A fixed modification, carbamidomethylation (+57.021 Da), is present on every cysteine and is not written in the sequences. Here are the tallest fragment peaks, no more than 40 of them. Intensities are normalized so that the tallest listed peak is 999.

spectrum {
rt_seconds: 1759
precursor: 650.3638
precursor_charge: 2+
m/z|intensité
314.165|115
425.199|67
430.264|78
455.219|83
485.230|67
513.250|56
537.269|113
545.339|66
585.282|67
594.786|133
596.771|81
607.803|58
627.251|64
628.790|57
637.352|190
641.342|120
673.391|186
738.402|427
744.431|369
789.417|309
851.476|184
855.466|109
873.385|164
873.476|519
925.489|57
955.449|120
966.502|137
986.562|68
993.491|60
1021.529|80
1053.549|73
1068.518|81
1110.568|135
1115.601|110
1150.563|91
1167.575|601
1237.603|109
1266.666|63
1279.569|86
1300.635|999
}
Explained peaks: 545.339 is y5; 673.391 is y6; 744.431 is y7; 873.476 is y8; 986.562 is y9; 1115.601 is y10; 314.165 is b3; 925.489 is b9; 855.466 is y8-H2O
Top candidate: LAELEAQVASLR 0.99
Chemical formula: C56H98N16O19; Calculated monoisotopic mass: 1298.7194 Da; Precursor error: -4.9 ppm; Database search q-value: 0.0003; Species: Periconia digitata; Neutral mass: 1298.713 Da
Likely interfering peptide: MGGSDITETFIK (2+, m/z 649.82): 637.352 is y5; 738.402 is y6; 1110.568 is y10; 1167.575 is y11

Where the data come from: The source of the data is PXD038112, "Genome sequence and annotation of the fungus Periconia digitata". The sample is from Periconia digitata. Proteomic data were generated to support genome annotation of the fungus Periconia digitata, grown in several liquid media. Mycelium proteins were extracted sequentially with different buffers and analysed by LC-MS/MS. Sample conditions: strain: Y3 (CNCM I-4278); material: mycelium. Cleaved with trypsin. Spectrometer: timsTOF Pro.